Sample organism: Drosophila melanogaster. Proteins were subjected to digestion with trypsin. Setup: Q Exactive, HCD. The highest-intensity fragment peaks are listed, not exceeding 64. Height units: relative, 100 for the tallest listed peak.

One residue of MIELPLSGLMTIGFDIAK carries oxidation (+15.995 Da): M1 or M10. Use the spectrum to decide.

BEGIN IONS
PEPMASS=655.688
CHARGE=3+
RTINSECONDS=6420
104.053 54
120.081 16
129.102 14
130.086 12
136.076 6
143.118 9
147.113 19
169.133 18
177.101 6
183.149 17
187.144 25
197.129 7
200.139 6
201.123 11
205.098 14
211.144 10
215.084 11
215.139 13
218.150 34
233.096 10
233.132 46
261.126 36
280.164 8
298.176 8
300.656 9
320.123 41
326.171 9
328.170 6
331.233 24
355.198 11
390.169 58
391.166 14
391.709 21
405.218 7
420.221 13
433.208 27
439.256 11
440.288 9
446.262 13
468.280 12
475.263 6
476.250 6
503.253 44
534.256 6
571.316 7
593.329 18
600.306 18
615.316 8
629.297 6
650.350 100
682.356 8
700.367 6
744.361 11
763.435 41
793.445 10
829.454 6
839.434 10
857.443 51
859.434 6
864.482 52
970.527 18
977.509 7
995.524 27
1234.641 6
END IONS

The modified residue is M1: M[Oxidation]IELPLSGLMTIGFDIAK. Localization to M1 is in line with b3 at 390.169, b4 at 503.253 and b8 at 857.443; localization to M10 is not.

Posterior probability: 99%
Fragment annotation:
* 147.11 = y1
* 218.15 = y2
* 331.23 = y3
* 446.26 = y4
* 593.33 = y5
* 650.35 = y6
* 763.44 = y7
* 864.48 = y8
* 995.52 = y9
* 261.13 = b2
* 390.17 = b3
* 503.25 = b4
* 600.31 = b5
* 857.44 = b8
* 970.53 = b9
* 129.10 = y1-H2O
* 130.09 = y1-NH3
* 200.14 = y2-H2O
* 201.12 = y2-NH3
* 977.51 = y9-H2O
* 1234.64 = y12-H2O
* 197.13 = b2-CH4SO
* 326.17 = b3-CH4SO
* 439.26 = b4-CH4SO
* 793.45 = b8-CH4SO
* 839.43 = b8-H2O
* 233.13 = a2
* 829.45 = a8
* 177.10 = internal GF-CO
* 183.15 = internal LP-CO
* 187.14 = internal TI-CO
* 205.10 = internal GF
* 211.14 = internal LP
* 215.08 = internal MT-H2O
* 215.14 = internal TI
* 233.10 = internal MT
* 280.16 = internal PLS-H2O
* 298.18 = internal PLS
* 320.12 = internal GFD
* 355.20 = internal PLSG
* 433.21 = internal IGFD
* 468.28 = internal PLSGL
* 104.05 = imm M
* 120.08 = imm F